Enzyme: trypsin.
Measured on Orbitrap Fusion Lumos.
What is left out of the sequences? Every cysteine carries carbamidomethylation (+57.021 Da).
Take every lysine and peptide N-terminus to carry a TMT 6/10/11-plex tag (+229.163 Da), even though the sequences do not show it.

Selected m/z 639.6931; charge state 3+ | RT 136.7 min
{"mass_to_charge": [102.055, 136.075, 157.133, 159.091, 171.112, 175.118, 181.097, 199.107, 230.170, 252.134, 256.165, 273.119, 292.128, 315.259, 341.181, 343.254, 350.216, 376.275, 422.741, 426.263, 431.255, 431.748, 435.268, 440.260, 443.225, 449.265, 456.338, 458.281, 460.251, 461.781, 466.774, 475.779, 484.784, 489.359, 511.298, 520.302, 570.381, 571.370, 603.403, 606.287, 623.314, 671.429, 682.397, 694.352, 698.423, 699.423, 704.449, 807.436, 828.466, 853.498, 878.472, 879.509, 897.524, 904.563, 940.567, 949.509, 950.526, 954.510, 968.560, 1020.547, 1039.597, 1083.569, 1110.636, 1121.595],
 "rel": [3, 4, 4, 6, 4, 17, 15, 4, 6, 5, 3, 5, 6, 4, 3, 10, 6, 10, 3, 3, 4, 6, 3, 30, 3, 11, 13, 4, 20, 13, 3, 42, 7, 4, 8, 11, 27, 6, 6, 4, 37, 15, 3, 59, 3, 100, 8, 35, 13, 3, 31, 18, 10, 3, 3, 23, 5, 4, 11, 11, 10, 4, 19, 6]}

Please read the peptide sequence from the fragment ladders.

For precursor m/z 639.6931 and charge 3+: neutral mass 1916.057 Da.

y ladder (C-terminus first), start = water + proton (19.018):
y1 175.118: +156.100 = R
y? 460.251: +285.133 = a mass that would fit E + R, or V + W
y? 623.314: +163.063 = Y
y? 694.352: +71.038 = A
y? 807.436: +113.084 = L/I
y? 878.472: +71.036 = A
y? 949.509: +71.037 = A
y? 1020.547: +71.038 = A
y? 1121.595: +101.048 = T
Spacing between the final y ion and MH+: 795.47 = a gap of unknown composition

b series, N-terminal end first, starting from the mass of a proton (1.007):
b1 343.254: +342.247 = L/I with the terminal +229.16
b2 456.338: +113.084 = L/I
b3 570.381: +114.043 = N
b4 699.423: +129.042 = E
b6 897.524: +198.101 = a mass that would fit P + T
b7 968.560: +71.036 = A
b8 1039.597: +71.037 = A
b9 1110.636: +71.039 = A

Joining the ladders at b 699.423 and y 1121.595: 97.05 = P

Together the steps give LLNEPTAAALAY[285.133 Da]R, with each open stretch written as its mass. L is written for L/I.

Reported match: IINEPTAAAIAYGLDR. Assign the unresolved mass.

- GLD: calculated 285.132, observed 285.133
Whole peptide: calculated 1916.057 Da, measured 1916.057.

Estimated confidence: 99%
Annotation:
imm. E	102.055
imm. Y	136.075
int GL	171.112
y1	175.118
int PT-H2O	181.097
int PT	199.107
cleaved tag	230.170
int AAI	256.165
y2-NH3	273.119
int AYG	292.128
a1	315.259
int PTAA	341.181
b1	343.254
y4-NH3	443.225
b2	456.338
y4	460.251
b3	570.381
y5-NH3	606.287
y5	623.314
a4	671.429
b4-NH3	682.397
y6	694.352
b4	699.423
y7	807.436
y8	878.472
b6-H2O	879.509
b6	897.524
a7	940.567
y9	949.509
b7	968.560
y10	1020.547
b8	1039.597
b9	1110.636
y11	1121.595